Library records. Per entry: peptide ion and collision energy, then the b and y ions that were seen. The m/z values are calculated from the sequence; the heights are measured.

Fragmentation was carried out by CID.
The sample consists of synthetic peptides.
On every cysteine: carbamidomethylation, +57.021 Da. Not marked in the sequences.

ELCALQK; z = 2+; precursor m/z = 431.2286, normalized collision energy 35
1) [147.113,28] [y1]
2) [230.150,6] [y4++]
3) [243.134,12] [b2]
4) [275.171,58] [y2]
5) [310.165,55] [y5++]
6) [388.255,61] [y3]
7) [403.165,90] [b3]
8) [459.293,100] [y4]
9) [474.202,1] [b4]
10) [587.286,3] [b5]
11) [619.323,39] [y5]
12) [715.344,8] [b6]
13) [732.407,1] [y6]

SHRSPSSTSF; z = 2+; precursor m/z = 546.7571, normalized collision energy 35
1) [166.086,6] [y1]
2) [225.098,19] [b2]
3) [253.118,17] [y2]
4) [326.662,3] [b6++]
5) [354.166,10] [y3]
6) [370.178,6] [b7++]
7) [381.199,17] [b3]
8) [420.702,38] [b8++]
9) [441.198,10] [y4]
10) [464.218,100] [b9++]
11) [468.231,33] [b4]
12) [503.241,15] [y9++]
13) [565.284,3] [b5]
14) [625.283,38] [y6]
15) [652.316,14] [b6]
16) [712.315,17] [y7]
17) [739.348,14] [b7]
18) [840.396,11] [b8]
19) [868.416,43] [y8]
20) [927.428,3] [b9]

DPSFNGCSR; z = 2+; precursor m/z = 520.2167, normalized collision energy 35
1) [175.119,8] [y1]
2) [213.087,9] [b2]
3) [240.105,2] [y4++]
4) [262.151,8] [y2]
5) [297.127,1] [y5++]
6) [300.119,16] [b3]
7) [370.661,2] [y6++]
8) [414.177,24] [y7++]
9) [422.182,6] [y3]
10) [447.187,13] [b4]
11) [462.703,79] [y8++]
12) [479.203,47] [y4]
13) [561.230,14] [b5]
14) [593.246,100] [y5]
15) [618.252,3] [b6]
16) [740.314,43] [y6]
17) [778.282,3] [b7]
18) [827.346,38] [y7]
19) [865.315,5] [b8]
20) [924.399,1] [y8]

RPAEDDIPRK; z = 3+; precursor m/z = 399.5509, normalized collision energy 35
1) [147.113,1] [y1]
2) [152.111,1] [y2++]
3) [163.103,1] [b3++]
4) [200.637,17] [y3++]
5) [227.624,1] [b4++]
6) [254.161,27] [b2]
7) [257.179,100] [y4++]
8) [285.138,1] [b5++]
9) [303.214,2] [y2]
10) [314.692,27] [y5++]
11) [325.198,4] [b3]
12) [342.651,8] [b6++]
13) [372.206,12] [y6++]
14) [400.267,1] [y3]
15) [436.727,1] [y7++]
16) [454.241,12] [b4]
17) [472.246,8] [y8++]
18) [513.351,4] [y4]
19) [520.772,5] [y9++]
20) [525.770,3] [b9++]
21) [569.268,29] [b5]
22) [628.378,2] [y5]
23) [684.295,85] [b6]
24) [743.405,1] [y6]
25) [797.379,4] [b7]
26) [872.447,1] [y7]
27) [894.432,1] [b8]
28) [943.484,1] [y8]
29) [1040.537,1] [y9]

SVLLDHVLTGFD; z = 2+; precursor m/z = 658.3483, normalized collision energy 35
1) [187.108,1] [b2]
2) [281.113,12] [y2]
3) [300.192,3] [b3]
4) [333.184,1] [b6++]
5) [338.135,10] [y3]
6) [413.276,3] [b4]
7) [439.182,35] [y4]
8) [439.261,35] [b8++]
9) [452.214,1] [y8++]
10) [489.785,2] [b9++]
11) [518.295,10] [b10++]
12) [528.303,7] [b5]
13) [552.266,6] [y5]
14) [565.298,19] [y10++]
15) [591.830,100] [b11++]
16) [614.832,12] [y11++]
17) [651.335,2] [y6]
18) [665.362,1] [b6]
19) [764.430,7] [b7]
20) [788.394,2] [y7]
21) [877.514,65] [b8]
22) [903.421,8] [y8]
23) [978.562,36] [b9]
24) [1016.505,6] [y9]
25) [1035.583,20] [b10]
26) [1129.589,6] [y10]
27) [1182.652,2] [b11]

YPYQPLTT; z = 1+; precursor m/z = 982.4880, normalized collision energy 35
1) [334.197,1] [y3]
2) [424.187,10] [b3]
3) [431.250,33] [y4]
4) [552.245,100] [b4]
5) [559.309,7] [y5]
6) [649.298,3] [b5]
7) [722.372,3] [y6]
8) [762.382,39] [b6]
9) [819.425,13] [y7]
10) [863.430,52] [b7]

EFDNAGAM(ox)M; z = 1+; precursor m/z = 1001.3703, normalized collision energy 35
1) [297.094,23] [y2]
2) [368.131,17] [y3]
3) [392.145,4] [b3]
4) [425.152,45] [y4]
5) [496.189,79] [y5]
6) [506.188,4] [b4]
7) [577.225,61] [b5]
8) [610.232,55] [y6]
9) [634.247,18] [b6]
10) [705.284,78] [b7]
11) [725.259,43] [y7]
12) [852.319,100] [b8]
13) [872.328,8] [y8]

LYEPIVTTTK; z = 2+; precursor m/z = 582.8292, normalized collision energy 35
1) [248.160,1] [y2]
2) [275.166,1] [y5++]
3) [277.155,43] [b2]
4) [331.708,1] [y6++]
5) [349.208,4] [y3]
6) [380.234,2] [y7++]
7) [406.197,34] [b3]
8) [444.755,7] [y8++]
9) [450.256,13] [y4]
10) [503.250,1] [b4]
11) [526.287,2] [y9++]
12) [549.324,4] [y5]
13) [616.334,1] [b5]
14) [662.408,2] [y6]
15) [715.403,6] [b6]
16) [759.461,100] [y7]
17) [816.450,2] [b7]
18) [888.504,70] [y8]
19) [917.498,1] [b8]
20) [1018.546,1] [b9]
21) [1051.567,4] [y9]

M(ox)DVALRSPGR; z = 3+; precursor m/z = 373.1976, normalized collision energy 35
1) [165.100,3] [y3++]
2) [175.119,5] [y1]
3) [208.616,3] [y4++]
4) [232.140,16] [y2]
5) [263.070,20] [b2]
6) [286.667,24] [y5++]
7) [329.193,12] [y3]
8) [343.209,49] [y6++]
9) [362.138,37] [b3]
10) [378.727,100] [y7++]
11) [395.200,2] [b7++]
12) [416.225,13] [y4]
13) [428.262,68] [y8++]
14) [433.175,3] [b4]
15) [443.726,87] [b8++]
16) [472.237,1] [b9++]
17) [485.775,78] [y9++]
18) [546.259,1] [b5]
19) [572.326,1] [y5]
20) [702.360,1] [b6]

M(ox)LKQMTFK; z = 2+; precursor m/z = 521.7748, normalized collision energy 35
1) [147.113,2] [y1]
2) [259.144,3] [b4++]
3) [261.127,22] [b2]
4) [294.181,34] [y2]
5) [327.668,7] [y5++]
6) [375.188,7] [b6++]
7) [389.222,10] [b3]
8) [391.715,31] [y6++]
9) [395.229,25] [y3]
10) [448.257,21] [y7++]
11) [448.722,21] [b7++]
12) [517.280,3] [b4]
13) [526.269,8] [y4]
14) [648.321,13] [b5]
15) [654.328,85] [y5]
16) [749.368,29] [b6]
17) [782.423,100] [y6]
18) [895.507,12] [y7]
19) [896.437,51] [b7]

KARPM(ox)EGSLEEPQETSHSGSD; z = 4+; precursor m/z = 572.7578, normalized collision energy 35
1) [200.139,1] [b2]
2) [200.781,1] [b5+++]
3) [221.077,2] [y2]
4) [227.150,1] [b4++]
5) [243.795,1] [b6+++]
6) [278.098,1] [y3]
7) [295.114,1] [y6++]
8) [329.508,1] [b9+++]
9) [345.638,1] [y7++]
10) [356.240,1] [b3]
11) [365.130,2] [y4]
12) [365.189,2] [b6++]
13) [372.522,1] [b10+++]
14) [393.700,1] [b7++]
15) [410.159,1] [y8++]
16) [415.536,2] [b11+++]
17) [437.216,2] [b8++]
18) [447.887,3] [b12+++]
19) [474.189,1] [y9++]
20) [490.573,11] [b13+++]
21) [493.758,5] [b9++]
22) [502.189,2] [y5]
23) [522.715,30] [y10++]
24) [533.587,13] [b14+++]
25) [558.279,17] [b10++]
26) [567.270,2] [b15+++]
27) [587.236,1] [y11++]
28) [589.221,5] [y6]
29) [596.281,1] [b16+++]
30) [600.329,1] [b5]
31) [622.801,100] [b11++]
32) [641.967,7] [b17+++]
33) [651.758,1] [y12++]
34) [670.978,6] [b18+++]
35) [671.327,6] [b12++]
36) [689.985,27] [b19+++]
37) [690.269,27] [y7]
38) [696.964,1] [y19+++]
39) [708.300,2] [y13++]
40) [729.371,1] [b6]
41) [735.356,9] [b13++]
42) [780.326,1] [y15++]
43) [786.393,1] [b7]
44) [799.878,5] [b14++]
45) [819.312,10] [y8]
46) [850.401,1] [b15++]
47) [873.425,1] [b8]
48) [918.365,1] [y17++]
49) [947.370,1] [y9]
50) [986.509,1] [b9]
51) [1044.423,1] [y10]
52) [1173.465,1] [y11]
53) [1244.594,1] [b11]
54) [1302.508,1] [y12]

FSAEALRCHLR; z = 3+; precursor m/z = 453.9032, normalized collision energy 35
1) [175.119,1] [y1]
2) [213.135,1] [y3++]
3) [235.108,7] [b2]
4) [288.203,2] [y2]
5) [293.150,1] [y4++]
6) [306.145,1] [b3]
7) [371.200,1] [y5++]
8) [388.208,1] [b7++]
9) [425.262,1] [y3]
10) [427.743,3] [y6++]
11) [435.187,2] [b4]
12) [463.261,8] [y7++]
13) [506.225,1] [b5]
14) [527.782,8] [y8++]
15) [536.753,1] [b9++]
16) [563.301,100] [y9++]
17) [585.293,1] [y4]
18) [593.295,1] [b10++]
19) [606.817,33] [y10++]
20) [619.309,1] [b6]
21) [741.394,1] [y5]
22) [775.410,1] [b7]
23) [925.515,1] [y7]
24) [935.440,1] [b8]